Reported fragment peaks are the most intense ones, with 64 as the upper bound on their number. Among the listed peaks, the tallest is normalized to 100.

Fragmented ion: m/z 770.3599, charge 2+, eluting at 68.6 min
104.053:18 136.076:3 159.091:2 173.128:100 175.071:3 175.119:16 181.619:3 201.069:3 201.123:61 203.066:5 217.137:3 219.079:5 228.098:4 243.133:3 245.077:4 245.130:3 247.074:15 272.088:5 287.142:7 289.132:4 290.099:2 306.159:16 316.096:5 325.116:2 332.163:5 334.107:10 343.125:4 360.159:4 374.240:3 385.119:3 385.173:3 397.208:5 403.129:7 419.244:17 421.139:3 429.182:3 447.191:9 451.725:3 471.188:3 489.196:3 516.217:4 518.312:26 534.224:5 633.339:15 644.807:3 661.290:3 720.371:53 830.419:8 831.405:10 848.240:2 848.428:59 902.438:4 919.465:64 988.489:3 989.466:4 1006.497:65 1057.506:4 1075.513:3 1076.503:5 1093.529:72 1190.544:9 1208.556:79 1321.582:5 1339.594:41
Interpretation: SLMDSSAQSDVIMR, near certain
Modified residues: none | Precursor mass error: -1.1 ppm | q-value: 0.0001 | Neutral mass: 1538.705 Da | Termini: one end was not made by the enzyme | Residues whose order the peaks leave open: S1-L2
Ions assigned:
104.053 18 immonium M
136.076 3 ?
159.091 2 ?
173.128 100 a2
175.071 3 internal-SS
175.119 16 y1
181.619 3 ?
201.069 3 ?
201.123 61 b2
203.066 5 internal-DS
217.137 3 internal-LM-28
219.079 5 internal-MD-28
228.098 4 ?
243.133 3 ?
245.077 4 ?
245.130 3 internal-LM
247.074 15 internal-MD
272.088 5 internal-DSS-18
287.142 7 ?
289.132 4 y2-17
290.099 2 internal-DSS
306.159 16 y2
316.096 5 internal-MDS-18
325.116 2 ?
332.163 5 b3
334.107 10 internal-MDS
343.125 4 ?
360.159 4 internal-LMD
374.240 3 ?
385.119 3 ?
385.173 3 ?
397.208 5 ?
403.129 7 ?
419.244 17 y3
421.139 3 internal-MDSS
429.182 3 b4-18
447.191 9 b4
451.725 3 y8-17^2
471.188 3 ?
489.196 3 ?
516.217 4 b5-18
518.312 26 y4
534.224 5 b5
633.339 15 y5
644.807 3 ?
661.290 3 ?
720.371 53 y6
830.419 8 y7-18
831.405 10 y7-17
848.240 2 ?
848.428 59 y7
902.438 4 y8-17
919.465 64 y8
988.489 3 y9-18
989.466 4 y9-17
1006.497 65 y9
1057.506 4 ?
1075.513 3 y10-18
1076.503 5 y10-17
1093.529 72 y10
1190.544 9 y11-18
1208.556 79 y11
1321.582 5 y12-18
1339.594 41 y12

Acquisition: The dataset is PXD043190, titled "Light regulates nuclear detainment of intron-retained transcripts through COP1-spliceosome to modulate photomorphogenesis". This one is from Arabidopsis thaliana. Recorded for this sample: genotype: DCS1 overexpression (YFP tag); treatment: immunoprecipitation bait DCS1 (YFP tag). Digestion enzyme: trypsin. Peptides were fragmented with HCD and the spectra were recorded on Orbitrap Fusion.